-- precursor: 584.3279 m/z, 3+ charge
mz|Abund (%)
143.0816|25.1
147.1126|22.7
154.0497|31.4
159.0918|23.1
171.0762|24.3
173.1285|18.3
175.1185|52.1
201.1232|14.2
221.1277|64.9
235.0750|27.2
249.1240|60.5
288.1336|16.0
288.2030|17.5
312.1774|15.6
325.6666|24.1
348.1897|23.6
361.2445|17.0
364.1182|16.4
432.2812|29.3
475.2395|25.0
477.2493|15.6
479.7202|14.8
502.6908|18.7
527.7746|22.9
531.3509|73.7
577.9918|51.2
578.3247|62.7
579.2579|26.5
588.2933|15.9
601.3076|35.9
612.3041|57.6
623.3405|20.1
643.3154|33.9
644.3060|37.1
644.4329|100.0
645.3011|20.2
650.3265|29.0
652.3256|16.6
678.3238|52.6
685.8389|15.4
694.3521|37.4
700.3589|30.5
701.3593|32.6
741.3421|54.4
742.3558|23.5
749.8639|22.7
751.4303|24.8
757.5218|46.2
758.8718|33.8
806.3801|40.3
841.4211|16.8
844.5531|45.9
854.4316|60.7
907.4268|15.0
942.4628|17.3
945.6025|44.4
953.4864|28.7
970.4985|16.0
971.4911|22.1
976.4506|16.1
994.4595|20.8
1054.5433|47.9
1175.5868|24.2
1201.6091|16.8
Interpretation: GDRYSVQTSLIVATLK (prob. 99%)
Chemical formula: C77H131N21O25 | Monoisotopic mass: 1749.9625 Da | Error: -0.4 ppm | Intensity explained: 32% | Bond coverage: 10 of 15 | Protein: Ryanodine receptor 1 (Ryr1, E9PZQ0) | Species: Mus musculus | Precursor neutral mass: 1749.962 Da | Stretches of unproven order: G1-S5, T14-L15
Annotation:
147.1126  y1
361.2445  y3
432.2812  y4
531.3509  y5
578.3247  precursor-H2O+++
579.2579  b5
644.4329  y6
650.3265  a6
678.3238  b6
757.5218  y7
806.3801  b7
844.5531  y8
907.4268  b8
945.6025  y9
976.4506  b9-H2O
994.4595  b9

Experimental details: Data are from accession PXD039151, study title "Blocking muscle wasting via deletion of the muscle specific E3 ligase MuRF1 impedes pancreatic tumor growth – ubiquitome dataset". Organism: Mus musculus. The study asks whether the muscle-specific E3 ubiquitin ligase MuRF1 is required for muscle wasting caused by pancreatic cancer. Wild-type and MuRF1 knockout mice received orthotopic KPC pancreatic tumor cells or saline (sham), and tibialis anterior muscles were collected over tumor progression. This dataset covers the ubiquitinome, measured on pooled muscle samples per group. The sample: material: tibialis anterior muscle (pooled); extract: diGly (K-ε-GG) ubiquitin remnant peptide enrichment. Cleavage enzyme: trypsin. Instrument: Orbitrap Fusion Lumos; fragmentation: HCD.